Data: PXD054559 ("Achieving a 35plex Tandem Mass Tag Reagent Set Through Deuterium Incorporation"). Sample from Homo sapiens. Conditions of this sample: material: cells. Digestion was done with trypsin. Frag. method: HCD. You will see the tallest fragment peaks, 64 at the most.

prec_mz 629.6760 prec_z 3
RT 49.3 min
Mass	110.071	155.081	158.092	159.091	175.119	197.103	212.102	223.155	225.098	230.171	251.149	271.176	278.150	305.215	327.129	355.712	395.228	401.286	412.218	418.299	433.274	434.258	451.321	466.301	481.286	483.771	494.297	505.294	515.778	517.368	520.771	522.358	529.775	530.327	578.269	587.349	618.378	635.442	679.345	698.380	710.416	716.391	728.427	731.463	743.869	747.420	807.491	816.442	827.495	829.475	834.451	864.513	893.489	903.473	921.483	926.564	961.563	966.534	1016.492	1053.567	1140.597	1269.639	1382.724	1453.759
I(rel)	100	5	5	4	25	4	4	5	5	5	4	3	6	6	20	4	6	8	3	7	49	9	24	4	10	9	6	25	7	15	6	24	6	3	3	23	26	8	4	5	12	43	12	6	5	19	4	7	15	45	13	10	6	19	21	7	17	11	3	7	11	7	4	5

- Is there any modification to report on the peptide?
  Yes, as follows: a TMTpro tag on the N-terminus.

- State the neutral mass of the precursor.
  Take the m/z, subtract 1.00728, multiply what remains by 3, and you get 1886.006 Da.

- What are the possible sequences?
  (+304.21)-EALESSHLEGELLR, probability 99%

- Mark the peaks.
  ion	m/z
y1	175.119
y3	401.286
y4	530.327
y5	587.349
y6	716.391
y7	829.475
y8	966.534
y8++	483.771
y9	1053.567
y10	1140.597
y11	1269.639
y12	1382.724
y13	1453.759
b1	434.258
b2	505.294
b3	618.378
b4	747.420
b5	834.451
b6	921.483
b7++	529.775
b10++	679.345
b11++	743.869
y1-NH3	158.092
y2-NH3	271.176
y6-H2O	698.380
b5-H2O	816.442
b6-H2O	903.473
b7-H2O++	520.771
a6	893.489
int. SH-CO	197.103
int. HL-CO	223.155
int. SH	225.098
int. HL	251.149
imm H	110.071
intact tag	305.215

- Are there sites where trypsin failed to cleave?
  Missed sites: 0.

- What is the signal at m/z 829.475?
  For m/z 829.475, the assignment is y7: the last 7 residues (LEGELLR), charge 1+.

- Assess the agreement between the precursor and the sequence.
  We calculate m/z 629.6763, so the error is -0.4 ppm.